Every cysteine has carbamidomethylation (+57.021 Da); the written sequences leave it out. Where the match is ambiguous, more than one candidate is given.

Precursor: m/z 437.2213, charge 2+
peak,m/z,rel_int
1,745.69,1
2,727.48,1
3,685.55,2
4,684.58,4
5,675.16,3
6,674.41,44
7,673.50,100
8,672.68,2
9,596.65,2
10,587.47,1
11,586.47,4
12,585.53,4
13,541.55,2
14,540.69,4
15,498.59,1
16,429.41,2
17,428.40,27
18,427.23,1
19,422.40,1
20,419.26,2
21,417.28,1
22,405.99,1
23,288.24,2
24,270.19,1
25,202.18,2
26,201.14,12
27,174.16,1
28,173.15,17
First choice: SISFYEK (90%)
Modifications: none; Formula: C41H60N8O13; Calculated monoisotopic mass: 872.4280 Da; Precursor error: +0.1 ppm; Share of listed intensity explained: 84%; Bond coverage: 2 of 6; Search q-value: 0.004; Observed mass: 872.428 Da; Residues the ladder does not order: S1-I2, F4-K7
Peaks accounted for: y4 = 586.47; y5 = 673.50; b2 = 201.14; a2 = 173.15; prec-18^2 = 428.40; y4 isotope = 587.47; y5 isotope = 674.41

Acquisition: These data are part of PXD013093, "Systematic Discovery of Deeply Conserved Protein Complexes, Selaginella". The biological material was derived from Selaginella moellendorffii. Digest: trypsin. The instrument in this experiment was Orbitrap Fusion Lumos. Fragments were measured at unit resolution, so match them within 0.5 m/z.